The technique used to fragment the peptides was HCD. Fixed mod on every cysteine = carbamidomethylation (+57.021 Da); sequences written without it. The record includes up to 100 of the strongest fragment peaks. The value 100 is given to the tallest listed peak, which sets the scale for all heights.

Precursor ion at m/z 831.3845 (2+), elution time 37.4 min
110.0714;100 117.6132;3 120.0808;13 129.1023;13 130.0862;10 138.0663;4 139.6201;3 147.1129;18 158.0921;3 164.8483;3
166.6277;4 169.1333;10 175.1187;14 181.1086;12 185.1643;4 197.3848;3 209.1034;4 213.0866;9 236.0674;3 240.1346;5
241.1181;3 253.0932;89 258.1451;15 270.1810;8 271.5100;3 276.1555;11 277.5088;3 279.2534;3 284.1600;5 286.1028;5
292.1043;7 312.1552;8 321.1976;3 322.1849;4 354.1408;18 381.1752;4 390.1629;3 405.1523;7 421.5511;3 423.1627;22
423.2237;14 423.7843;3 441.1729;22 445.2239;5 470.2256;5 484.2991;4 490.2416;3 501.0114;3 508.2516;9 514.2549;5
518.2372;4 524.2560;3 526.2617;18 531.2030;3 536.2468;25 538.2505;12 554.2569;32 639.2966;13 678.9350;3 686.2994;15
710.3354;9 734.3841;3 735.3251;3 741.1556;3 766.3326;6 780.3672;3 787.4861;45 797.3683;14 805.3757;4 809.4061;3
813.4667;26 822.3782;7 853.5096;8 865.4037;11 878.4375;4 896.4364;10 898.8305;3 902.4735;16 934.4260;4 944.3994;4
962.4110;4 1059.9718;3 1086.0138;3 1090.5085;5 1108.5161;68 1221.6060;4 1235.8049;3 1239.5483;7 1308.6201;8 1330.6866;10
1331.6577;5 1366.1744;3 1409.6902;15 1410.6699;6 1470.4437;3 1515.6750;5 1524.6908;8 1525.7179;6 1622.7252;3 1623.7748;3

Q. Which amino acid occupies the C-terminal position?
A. K = lysine.

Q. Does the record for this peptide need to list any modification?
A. No modifications to list.

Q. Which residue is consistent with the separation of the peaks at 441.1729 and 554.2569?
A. Gap of 113.0840 observed, consistent with residue mass 113.0841 for leucine or isoleucine (L/I).

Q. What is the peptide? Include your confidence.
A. HDTSLPDVSATDFEK (confident)

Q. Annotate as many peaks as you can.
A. 110.0714 (H immonium), 120.0808 (F immonium), 129.1023 (y1-H2O), 130.0862 (y1-NH3), 147.1129 (y1), 213.0866 (int PD), 253.0932 (b2), 258.1451 (y2-H2O), 276.1555 (y2), 312.1552 (int PDV), 354.1408 (b3), 423.1627 (b4-H2O), 423.2237 (y3), 441.1729 (b4), 470.2256 (int PDVSA), 526.2617 (a5), 536.2468 (b5-H2O), 538.2505 (y4), 554.2569 (b5), 639.2966 (y5), 710.3354 (y6), 766.3326 (b7), 797.3683 (y7), 822.3782 (parent-H2O++), 865.4037 (b8), 896.4364 (y8), 934.4260 (b9-H2O), 1090.5085 (y10-H2O), 1108.5161 (y10), 1221.6060 (y11), 1239.5483 (b12), 1308.6201 (y12), 1409.6902 (y13)

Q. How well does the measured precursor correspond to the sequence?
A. The calculated m/z is 831.3863, so the error is -2.2 ppm.

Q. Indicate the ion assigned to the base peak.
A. The signal at m/z 110.0714 is annotated H immonium: the immonium ion of histidine.

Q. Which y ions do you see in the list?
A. y1, y2, y3, y4, y5, y6, y7, y8, y10, y11, y12 and y13.

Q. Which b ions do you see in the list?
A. b2, b3, b4, b5, b7, b8 and b12.